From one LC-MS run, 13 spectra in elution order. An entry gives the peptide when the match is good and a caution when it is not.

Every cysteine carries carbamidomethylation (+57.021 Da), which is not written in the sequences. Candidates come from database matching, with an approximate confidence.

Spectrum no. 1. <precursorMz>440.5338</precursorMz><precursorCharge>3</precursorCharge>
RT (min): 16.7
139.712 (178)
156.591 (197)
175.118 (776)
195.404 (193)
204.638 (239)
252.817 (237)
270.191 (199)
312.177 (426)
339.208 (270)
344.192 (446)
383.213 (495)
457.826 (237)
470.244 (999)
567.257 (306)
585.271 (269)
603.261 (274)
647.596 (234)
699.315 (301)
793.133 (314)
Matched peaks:
m/z 175.118: y1 +R
m/z 312.177: y2 +H
m/z 156.591: y2²⁺
m/z 383.213: y3 +A
m/z 470.244: y4 +S
m/z 585.271: y5 +D
m/z 699.315: y6 +N
m/z 270.191: b2 +LR
m/z 567.257: y5-H2O
m/z 339.208: b3-H3PO4
m/z 603.261: b5-H2O
Candidate peptides:
1) LRS[Phospho]PSNDSAHR (0.95)

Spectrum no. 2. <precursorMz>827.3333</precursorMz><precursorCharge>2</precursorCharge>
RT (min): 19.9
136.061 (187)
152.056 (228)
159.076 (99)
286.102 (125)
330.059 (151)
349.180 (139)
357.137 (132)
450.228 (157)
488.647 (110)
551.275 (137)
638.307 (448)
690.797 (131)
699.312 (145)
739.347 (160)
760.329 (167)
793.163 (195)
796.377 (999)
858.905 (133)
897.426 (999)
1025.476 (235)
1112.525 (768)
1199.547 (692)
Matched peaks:
m/z 349.180: y3 +SSR
m/z 450.228: y4 +T
m/z 551.275: y5 +T
m/z 638.307: y6 +S
m/z 739.347: y7 +T
m/z 796.377: y8 +G
m/z 897.426: y9 +T
m/z 1025.476: y10 +Q
m/z 1112.525: y11 +S
m/z 1199.547: y12 +S
m/z 159.076: b2 +TG
m/z 699.312: y14-H3PO4²⁺
m/z 357.137: b4-H3PO4
Candidate peptides:
1) TGS[Phospho]ESSQTGTSTTSSR (0.95)

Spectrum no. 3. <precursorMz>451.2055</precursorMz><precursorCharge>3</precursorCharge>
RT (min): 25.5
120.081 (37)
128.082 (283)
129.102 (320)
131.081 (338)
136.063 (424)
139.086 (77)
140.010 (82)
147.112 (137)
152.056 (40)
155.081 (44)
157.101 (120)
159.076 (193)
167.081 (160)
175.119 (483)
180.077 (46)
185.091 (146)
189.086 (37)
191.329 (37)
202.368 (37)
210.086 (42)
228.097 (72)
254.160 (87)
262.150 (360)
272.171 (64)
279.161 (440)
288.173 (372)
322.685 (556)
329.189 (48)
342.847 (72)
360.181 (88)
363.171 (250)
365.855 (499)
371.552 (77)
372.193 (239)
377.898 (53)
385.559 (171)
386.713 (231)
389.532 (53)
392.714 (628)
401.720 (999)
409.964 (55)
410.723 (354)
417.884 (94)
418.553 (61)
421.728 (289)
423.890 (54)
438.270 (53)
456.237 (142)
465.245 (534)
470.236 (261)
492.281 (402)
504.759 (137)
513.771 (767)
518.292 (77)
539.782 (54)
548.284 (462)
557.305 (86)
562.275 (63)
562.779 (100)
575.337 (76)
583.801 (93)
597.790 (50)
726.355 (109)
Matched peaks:
m/z 175.119: y1 +R
m/z 272.171: y2 +P
m/z 279.161: y4²⁺ +ER
m/z 372.193: y6²⁺ +GE
m/z 421.728: y7²⁺ +V
m/z 465.245: y8²⁺ +S
m/z 513.771: y9²⁺ +P
m/z 342.847: y9³⁺
m/z 159.076: b2 +SA
m/z 254.160: y2-H2O
m/z 726.355: y6-NH3
m/z 456.237: y8-H2O²⁺
m/z 504.759: y9-H2O²⁺
m/z 548.284: y10-H3PO4²⁺
m/z 583.801: y11-H3PO4²⁺
m/z 228.097: b3-H3PO4
m/z 131.081: a2
Candidate peptides:
1) SAS[Phospho]PSVGEERPR (0.98)

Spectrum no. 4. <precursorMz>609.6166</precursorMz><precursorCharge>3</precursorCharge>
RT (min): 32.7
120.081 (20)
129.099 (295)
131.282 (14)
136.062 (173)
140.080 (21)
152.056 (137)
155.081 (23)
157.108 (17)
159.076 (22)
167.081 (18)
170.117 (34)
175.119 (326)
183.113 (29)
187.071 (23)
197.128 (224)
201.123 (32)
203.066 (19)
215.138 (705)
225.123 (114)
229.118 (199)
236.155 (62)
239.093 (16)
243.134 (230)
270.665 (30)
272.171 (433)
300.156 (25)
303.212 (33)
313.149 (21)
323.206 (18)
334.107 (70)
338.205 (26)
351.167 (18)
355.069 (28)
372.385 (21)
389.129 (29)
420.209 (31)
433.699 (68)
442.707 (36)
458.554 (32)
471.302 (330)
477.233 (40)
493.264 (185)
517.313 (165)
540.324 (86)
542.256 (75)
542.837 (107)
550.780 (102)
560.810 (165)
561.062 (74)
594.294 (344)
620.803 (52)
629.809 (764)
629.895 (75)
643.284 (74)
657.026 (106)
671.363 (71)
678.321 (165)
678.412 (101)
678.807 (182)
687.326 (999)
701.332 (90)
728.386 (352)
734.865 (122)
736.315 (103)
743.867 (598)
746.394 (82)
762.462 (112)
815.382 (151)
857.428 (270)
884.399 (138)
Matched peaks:
m/z 175.119: y1 +R
m/z 303.212: y2 +K
m/z 471.302: y4 +PA
m/z 236.155: y4²⁺
m/z 542.256: y9²⁺
m/z 643.284: y11²⁺ +SD
m/z 678.807: y12²⁺ +A
m/z 736.315: y13²⁺ +D
m/z 243.134: b2 +EI
m/z 157.108: y1-H2O
m/z 540.324: y5-H3PO4
m/z 270.665: y5-H3PO4²⁺
m/z 671.363: y6-H3PO4
m/z 728.386: y7-H3PO4
m/z 857.428: y8-H3PO4
m/z 493.264: y9-H3PO4²⁺
m/z 550.780: y10-H3PO4²⁺
m/z 594.294: y11-H3PO4²⁺
m/z 629.809: y12-H3PO4²⁺
m/z 687.326: y13-H3PO4²⁺
m/z 743.867: y14-H3PO4²⁺
m/z 225.123: b2-H2O
m/z 338.205: b3-H2O
m/z 678.321: b13-H3PO4²⁺
m/z 215.138: a2
m/z 159.076: internal-AS
m/z 187.071: internal-DA
m/z 201.123: internal-ID-CO
m/z 203.066: internal-SD
m/z 229.118: internal-ID
m/z 300.156: internal-IDA
m/z 389.129: internal-DASD
Candidate peptides:
1) EIIDASDKEGMS[Phospho]PAKR (0.99)

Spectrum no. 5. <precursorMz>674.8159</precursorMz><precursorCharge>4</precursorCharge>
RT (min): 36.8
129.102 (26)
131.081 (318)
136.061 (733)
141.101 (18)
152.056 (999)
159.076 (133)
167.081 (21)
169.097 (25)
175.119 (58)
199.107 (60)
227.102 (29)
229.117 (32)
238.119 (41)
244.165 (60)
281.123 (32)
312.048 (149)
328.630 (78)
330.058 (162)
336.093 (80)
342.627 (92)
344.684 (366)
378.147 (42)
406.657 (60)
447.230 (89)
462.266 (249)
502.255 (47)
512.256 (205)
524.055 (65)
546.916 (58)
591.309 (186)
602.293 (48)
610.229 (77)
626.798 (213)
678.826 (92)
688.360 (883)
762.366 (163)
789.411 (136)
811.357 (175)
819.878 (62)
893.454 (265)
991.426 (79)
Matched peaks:
m/z 175.119: y1 +R
m/z 462.266: y4 +SLS
m/z 591.309: y5 +E
m/z 688.360: y6 +P
m/z 344.684: y6²⁺
m/z 789.411: y7 +T
m/z 678.826: y13²⁺
m/z 159.076: b2 +SA
m/z 238.119: b3-H2O
m/z 131.081: a2
m/z 336.093: internal-PAS[Phospho]
Candidate peptides:
1) SAPAS[Phospho]PNHAGVLSAHSSGAQTPESLSR (0.60)
2) SAPASPNHAGVLS[Phospho]AHSSGAQTPESLSR (0.20)
3) S[Phospho]APASPNHAGVLSAHSSGAQTPESLSR (0.05)

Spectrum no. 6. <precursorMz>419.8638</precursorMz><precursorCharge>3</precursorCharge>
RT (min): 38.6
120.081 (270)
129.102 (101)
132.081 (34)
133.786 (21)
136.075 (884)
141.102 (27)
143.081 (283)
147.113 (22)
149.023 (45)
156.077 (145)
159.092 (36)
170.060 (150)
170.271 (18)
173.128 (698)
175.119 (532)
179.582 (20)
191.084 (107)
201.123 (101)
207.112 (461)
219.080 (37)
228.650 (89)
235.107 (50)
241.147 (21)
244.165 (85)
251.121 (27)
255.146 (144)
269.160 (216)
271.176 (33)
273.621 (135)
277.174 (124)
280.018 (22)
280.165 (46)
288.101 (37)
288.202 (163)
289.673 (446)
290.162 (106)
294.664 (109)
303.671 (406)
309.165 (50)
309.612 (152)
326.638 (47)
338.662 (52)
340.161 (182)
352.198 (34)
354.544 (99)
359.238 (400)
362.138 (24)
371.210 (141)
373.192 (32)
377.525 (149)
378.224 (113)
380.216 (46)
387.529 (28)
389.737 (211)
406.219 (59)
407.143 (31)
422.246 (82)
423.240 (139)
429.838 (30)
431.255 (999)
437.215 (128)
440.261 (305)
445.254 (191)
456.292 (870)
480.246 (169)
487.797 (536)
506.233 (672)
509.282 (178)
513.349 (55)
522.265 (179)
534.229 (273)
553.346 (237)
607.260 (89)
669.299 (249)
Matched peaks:
m/z 175.119: y1 +R
m/z 288.202: y2 +I
m/z 359.238: y3 +A
m/z 456.292: y4 +P
m/z 228.650: y4²⁺
m/z 553.346: y5 +P
m/z 277.174: y5²⁺
m/z 201.123: b2 +SL
m/z 271.176: y2-NH3
m/z 389.737: y7-H3PO4²⁺
m/z 480.246: y8-H3PO4²⁺
m/z 440.261: b4-H3PO4
m/z 607.260: b5-H3PO4
m/z 173.128: a2
Candidate peptides:
1) SLT[Phospho]RS[Phospho]PPAIR (0.95)

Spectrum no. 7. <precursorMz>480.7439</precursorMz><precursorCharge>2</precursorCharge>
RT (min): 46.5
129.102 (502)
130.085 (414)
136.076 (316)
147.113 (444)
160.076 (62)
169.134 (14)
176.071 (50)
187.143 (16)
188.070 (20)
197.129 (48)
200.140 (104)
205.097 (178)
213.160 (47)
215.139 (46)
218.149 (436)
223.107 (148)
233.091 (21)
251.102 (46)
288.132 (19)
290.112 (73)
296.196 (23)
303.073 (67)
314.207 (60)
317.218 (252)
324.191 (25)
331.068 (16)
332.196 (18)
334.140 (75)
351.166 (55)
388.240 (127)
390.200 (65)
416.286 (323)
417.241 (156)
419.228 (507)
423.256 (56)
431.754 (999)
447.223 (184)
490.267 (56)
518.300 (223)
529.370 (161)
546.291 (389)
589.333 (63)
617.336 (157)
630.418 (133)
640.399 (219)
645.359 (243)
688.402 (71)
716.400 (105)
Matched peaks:
m/z 147.113: y1 +K
m/z 218.149: y2 +A
m/z 317.218: y3 +V
m/z 416.286: y4 +V
m/z 529.370: y5 +L
m/z 630.418: y6 +T
m/z 331.068: b2 +S[Phospho]Y
m/z 129.102: y1-H2O
m/z 130.085: y1-NH3
m/z 200.140: y2-H2O
m/z 388.240: y7-H2O²⁺
m/z 233.091: b2-H3PO4
m/z 334.140: b3-H3PO4
m/z 447.223: b4-H3PO4
m/z 546.291: b5-H3PO4
m/z 645.359: b6-H3PO4
m/z 716.400: b7-H3PO4
m/z 303.073: a2
m/z 431.754: parent-H3PO4²⁺
m/z 187.143: internal-TL-CO
m/z 197.129: internal-TL-H2O
m/z 213.160: internal-LV
m/z 215.139: internal-TL
m/z 296.196: internal-TLV-H2O
m/z 314.207: internal-TLV
m/z 136.076: imm Y
Candidate peptides:
1) S[Phospho]YTLVVAK (0.98)

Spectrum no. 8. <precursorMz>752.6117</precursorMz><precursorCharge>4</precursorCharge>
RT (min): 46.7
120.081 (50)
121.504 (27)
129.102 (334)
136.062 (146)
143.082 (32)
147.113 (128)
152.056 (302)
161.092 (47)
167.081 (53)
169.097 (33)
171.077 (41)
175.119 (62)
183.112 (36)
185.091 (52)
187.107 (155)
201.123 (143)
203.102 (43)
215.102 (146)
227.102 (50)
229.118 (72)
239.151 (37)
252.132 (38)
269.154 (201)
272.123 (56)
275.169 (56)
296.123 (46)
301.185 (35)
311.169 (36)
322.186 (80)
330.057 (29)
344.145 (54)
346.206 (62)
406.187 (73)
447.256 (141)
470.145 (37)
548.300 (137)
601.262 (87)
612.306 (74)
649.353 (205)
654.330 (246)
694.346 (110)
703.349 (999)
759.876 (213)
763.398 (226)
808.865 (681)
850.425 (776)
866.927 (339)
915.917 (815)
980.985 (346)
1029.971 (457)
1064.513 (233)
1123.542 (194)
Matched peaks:
m/z 147.113: y1 +K
m/z 275.169: y2 +Q
m/z 346.206: y3 +A
m/z 447.256: y4 +T
m/z 548.300: y5 +T
m/z 649.353: y6 +T
m/z 763.398: y7 +N
m/z 850.425: y8 +S
m/z 1064.513: y10 +DV
m/z 808.865: b15²⁺
m/z 915.917: b17²⁺ +VD
m/z 1029.971: b19²⁺ +LD
m/z 129.102: y1-H2O
m/z 183.112: b2-NH3
m/z 759.876: b15-H3PO4²⁺
m/z 866.927: b17-H3PO4²⁺
m/z 980.985: b19-H3PO4²⁺
m/z 143.082: internal-AA
m/z 169.097: internal-VS-H2O
m/z 185.091: internal-TT-H2O
m/z 187.107: internal-VS
m/z 201.123: internal-ID-CO
m/z 203.102: internal-TT
m/z 215.102: internal-DV
m/z 227.102: internal-PE
m/z 229.118: internal-ID
m/z 272.123: internal-EAA
m/z 344.145: internal-DLD
m/z 694.346: internal-PRDPID
Candidate peptides:
1) KAS[Phospho]PEAASTPRDPIDVDLDVSNTTTAQK (0.70)
2) KASPEAAST[Phospho]PRDPIDVDLDVSNTTTAQK (0.10)
3) KASPEAAS[Phospho]TPRDPIDVDLDVSNTTTAQK (0.10)

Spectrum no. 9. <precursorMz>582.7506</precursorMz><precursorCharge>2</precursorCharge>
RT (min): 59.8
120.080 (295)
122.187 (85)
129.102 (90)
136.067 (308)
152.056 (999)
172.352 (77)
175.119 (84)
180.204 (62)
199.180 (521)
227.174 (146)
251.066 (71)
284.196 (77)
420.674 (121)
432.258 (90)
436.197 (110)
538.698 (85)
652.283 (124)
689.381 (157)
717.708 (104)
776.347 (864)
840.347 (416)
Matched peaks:
m/z 175.119: y1 +R
m/z 436.197: y3 +M[Oxidation]N
m/z 227.174: b2 +LL
m/z 284.196: b3 +G
m/z 652.283: y5-H3PO4
m/z 840.347: y7-H3PO4
m/z 420.674: y7-H3PO4²⁺
m/z 199.180: a2
m/z 120.080: imm F
Candidate peptides:
1) LLGMS[Phospho]FM[Oxidation]NR (0.98)

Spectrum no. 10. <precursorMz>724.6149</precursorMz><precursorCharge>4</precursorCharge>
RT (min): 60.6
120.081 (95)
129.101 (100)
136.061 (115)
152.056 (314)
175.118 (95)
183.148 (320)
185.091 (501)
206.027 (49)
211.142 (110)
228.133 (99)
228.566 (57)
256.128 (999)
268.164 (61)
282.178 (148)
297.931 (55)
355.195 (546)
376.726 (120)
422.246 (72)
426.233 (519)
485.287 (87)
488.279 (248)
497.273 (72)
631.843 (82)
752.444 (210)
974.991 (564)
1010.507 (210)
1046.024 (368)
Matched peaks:
m/z 175.118: y1 +R
m/z 485.287: y4 +PGR
m/z 752.444: y7 +PGL
m/z 376.726: y7²⁺
m/z 185.091: b2 +[Acetyl]-AA
m/z 256.128: b3 +A
m/z 355.195: b4 +V
m/z 426.233: b5 +A
m/z 497.273: b6 +A
m/z 488.279: y10-H3PO4²⁺
m/z 631.843: y13-H3PO4²⁺
m/z 974.991: y21-H3PO4²⁺
m/z 1010.507: y22-H3PO4²⁺
m/z 1046.024: y23-H3PO4²⁺
m/z 228.133: a3
m/z 183.148: internal-PL-CO
m/z 211.142: internal-PL
m/z 268.164: internal-PGL
m/z 282.178: internal-APL
Candidate peptides:
1) [Acetyl]-AAAVAAPLAAGGEEAAATTSVPGS[Phospho]PGLPGRR (0.75)
2) [Acetyl]-AAAVAAPLAAGGEEAAATTS[Phospho]VPGSPGLPGRR (0.10)

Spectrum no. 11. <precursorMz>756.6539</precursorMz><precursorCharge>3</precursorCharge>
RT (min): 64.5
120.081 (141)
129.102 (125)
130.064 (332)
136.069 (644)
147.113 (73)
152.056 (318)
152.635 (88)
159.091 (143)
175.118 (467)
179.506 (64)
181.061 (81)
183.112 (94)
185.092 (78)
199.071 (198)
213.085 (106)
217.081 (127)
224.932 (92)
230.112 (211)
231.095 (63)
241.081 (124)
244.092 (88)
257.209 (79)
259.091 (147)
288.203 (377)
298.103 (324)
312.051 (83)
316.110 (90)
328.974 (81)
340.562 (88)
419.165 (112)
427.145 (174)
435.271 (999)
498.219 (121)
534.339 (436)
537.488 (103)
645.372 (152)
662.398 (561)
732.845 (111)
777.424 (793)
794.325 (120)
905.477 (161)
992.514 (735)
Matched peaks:
m/z 175.118: y1 +R
m/z 288.203: y2 +L
m/z 435.271: y3 +F
m/z 534.339: y4 +V
m/z 662.398: y5 +Q
m/z 777.424: y6 +D
m/z 905.477: y7 +Q
m/z 992.514: y8 +S
m/z 316.110: b3 +EGE
m/z 794.325: b7
m/z 645.372: y5-NH3
m/z 298.103: b3-H2O
m/z 427.145: b4-H2O
m/z 199.071: internal-ES-H2O
m/z 217.081: internal-ES
m/z 231.095: internal-EE-CO
m/z 241.081: internal-EE-H2O
m/z 244.092: internal-QD
m/z 259.091: internal-EE
m/z 120.081: imm F
m/z 159.091: imm W
Candidate peptides:
1) EGEEVYSWS[Phospho]ESQDQVFLR (0.50)
2) EGEEVYS[Phospho]WSESQDQVFLR (0.40)

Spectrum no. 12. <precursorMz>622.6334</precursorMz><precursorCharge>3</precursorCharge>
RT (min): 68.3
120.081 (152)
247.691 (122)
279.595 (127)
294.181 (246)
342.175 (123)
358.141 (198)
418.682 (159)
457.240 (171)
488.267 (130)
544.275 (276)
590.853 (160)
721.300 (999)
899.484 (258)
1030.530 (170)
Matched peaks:
m/z 294.181: y2 +FK
m/z 457.240: y3 +Y
m/z 544.275: y4 +S
m/z 899.484: y7 +ELL
m/z 1030.530: y8 +M
m/z 418.682: b8²⁺
m/z 721.300: b7-H2O
m/z 358.141: internal-PME
m/z 120.081: imm F
Candidate peptides:
1) LRSGS[Phospho]ASPMELLSYFK (0.40)
2) LRS[Phospho]GSASPMELLSYFK (0.35)
3) LRSGSAS[Phospho]PMELLSYFK (0.15)

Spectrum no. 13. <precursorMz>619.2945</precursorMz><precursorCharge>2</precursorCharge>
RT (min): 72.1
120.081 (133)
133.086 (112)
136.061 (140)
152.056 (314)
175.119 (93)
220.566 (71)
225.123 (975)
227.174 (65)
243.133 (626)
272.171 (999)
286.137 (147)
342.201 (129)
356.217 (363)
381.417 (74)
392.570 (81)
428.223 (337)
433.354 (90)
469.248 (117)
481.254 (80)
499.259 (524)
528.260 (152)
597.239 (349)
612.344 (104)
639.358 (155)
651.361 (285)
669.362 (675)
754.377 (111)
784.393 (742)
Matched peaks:
m/z 175.119: y1 +R
m/z 272.171: y2 +P
m/z 597.239: y5 +ASS[Phospho]
m/z 243.133: b2 +[Acetyl]-SL
m/z 356.217: b3 +L
m/z 528.260: b5 +DG
m/z 428.223: y4-H3PO4
m/z 499.259: y5-H3PO4
m/z 612.344: y6-H3PO4
m/z 669.362: y7-H3PO4
m/z 784.393: y8-H3PO4
m/z 225.123: b2-H2O
m/z 227.174: internal-LL
m/z 286.137: internal-LDG
m/z 342.201: internal-LLD
Candidate peptides:
1) [Acetyl]-SLLDGLASS[Phospho]PR (0.95)
2) [Acetyl]-SLLDGLAS[Phospho]SPR (0.05)

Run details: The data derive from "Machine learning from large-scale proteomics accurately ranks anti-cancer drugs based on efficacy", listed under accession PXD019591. The sample was taken from Homo sapiens. Sample conditions: material: cancer cell line. Enzyme used for proteolysis: trypsin. Instrument: Q Exactive Plus.